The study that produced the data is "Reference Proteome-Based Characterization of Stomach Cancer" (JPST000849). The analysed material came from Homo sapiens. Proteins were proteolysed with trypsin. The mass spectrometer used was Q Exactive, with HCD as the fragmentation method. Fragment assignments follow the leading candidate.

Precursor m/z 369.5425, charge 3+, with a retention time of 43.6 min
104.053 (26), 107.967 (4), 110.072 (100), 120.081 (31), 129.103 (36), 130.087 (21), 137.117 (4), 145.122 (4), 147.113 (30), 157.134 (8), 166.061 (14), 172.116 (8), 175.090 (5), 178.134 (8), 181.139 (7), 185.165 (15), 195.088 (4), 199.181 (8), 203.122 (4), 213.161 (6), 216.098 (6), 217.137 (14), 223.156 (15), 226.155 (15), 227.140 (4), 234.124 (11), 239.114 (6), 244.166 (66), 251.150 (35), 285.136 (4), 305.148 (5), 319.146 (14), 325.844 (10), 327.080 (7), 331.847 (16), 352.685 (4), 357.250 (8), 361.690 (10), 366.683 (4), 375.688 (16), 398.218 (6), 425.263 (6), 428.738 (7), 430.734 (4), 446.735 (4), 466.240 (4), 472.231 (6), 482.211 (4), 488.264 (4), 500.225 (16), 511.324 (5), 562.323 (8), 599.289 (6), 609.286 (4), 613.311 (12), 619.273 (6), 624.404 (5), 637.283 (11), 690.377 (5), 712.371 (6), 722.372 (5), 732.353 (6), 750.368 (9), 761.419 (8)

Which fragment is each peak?
* 147.11 = y1 +K
* 244.17 = y2 +P
* 357.25 = y3 +I
* 428.74 = y7 2+
* 331.85 = y8 3+ +H
* 251.15 = b2 +LH
* 466.24 = b4 +TN
* 613.31 = b5 +F
* 750.37 = b6 +H
* 375.69 = b6 2+
* 129.10 = y1-H2O
* 130.09 = y1-NH3
* 226.16 = y2-H2O
* 227.14 = y2-NH3
* 488.26 = y8-H2O 2+
* 732.35 = b6-H2O
* 366.68 = b6-H2O 2+
* 223.16 = a2
* 722.37 = a6
* 216.10 = TN internal
* 239.11 = HT internal
* 285.14 = FH internal
* 398.22 = FHI internal
* 500.23 = HTNF internal
* 110.07 = imm. H
* 120.08 = imm. F

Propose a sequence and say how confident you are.
  LHTNFHIPK [0.99]